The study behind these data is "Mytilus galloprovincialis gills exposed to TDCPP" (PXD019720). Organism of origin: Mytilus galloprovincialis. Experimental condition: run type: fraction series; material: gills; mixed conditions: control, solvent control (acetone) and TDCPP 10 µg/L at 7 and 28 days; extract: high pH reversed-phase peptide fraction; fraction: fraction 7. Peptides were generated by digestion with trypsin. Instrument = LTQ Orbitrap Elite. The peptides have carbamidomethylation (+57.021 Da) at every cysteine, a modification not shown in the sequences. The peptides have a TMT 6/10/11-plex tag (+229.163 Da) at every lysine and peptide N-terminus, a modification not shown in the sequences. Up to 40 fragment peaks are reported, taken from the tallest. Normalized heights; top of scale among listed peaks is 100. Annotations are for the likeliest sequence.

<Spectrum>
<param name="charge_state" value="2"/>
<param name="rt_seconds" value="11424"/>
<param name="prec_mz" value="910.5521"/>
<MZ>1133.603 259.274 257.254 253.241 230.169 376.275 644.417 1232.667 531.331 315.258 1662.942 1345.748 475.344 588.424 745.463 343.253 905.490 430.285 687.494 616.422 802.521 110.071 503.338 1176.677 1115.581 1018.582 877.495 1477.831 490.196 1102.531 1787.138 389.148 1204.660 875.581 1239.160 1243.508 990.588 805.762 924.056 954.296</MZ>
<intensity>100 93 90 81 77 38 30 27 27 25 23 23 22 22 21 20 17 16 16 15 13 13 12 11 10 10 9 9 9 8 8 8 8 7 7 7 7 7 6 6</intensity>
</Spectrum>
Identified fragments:
m/z 376.275: y1 +K
m/z 475.344: y2 +V
m/z 588.424: y3 +L
m/z 687.494: y4 +V
m/z 802.521: y5 +D
m/z 1176.677: y8 +TCL
m/z 343.253: b1 +L
m/z 430.285: b2 +S
m/z 531.331: b3 +T
m/z 644.417: b4 +L
m/z 745.463: b5 +T
m/z 905.490: b6 +C
m/z 1018.582: b7 +L
m/z 1133.603: b8 +D
m/z 1232.667: b9 +V
m/z 1345.748: b10 +L
m/z 315.258: a1
m/z 503.338: a3
m/z 616.422: a4
m/z 877.495: a6
m/z 990.588: a7
m/z 389.148: internal CLD
m/z 490.196: internal TCLD
m/z 230.169: tag ion
Peptide call: LSTLTCLDVLVK (0.99)
Molecular formula: C76[13C]8H148N16[15N]2O23S | Matched intensity: 60% | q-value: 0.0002 | Measured neutral mass: 1819.090 Da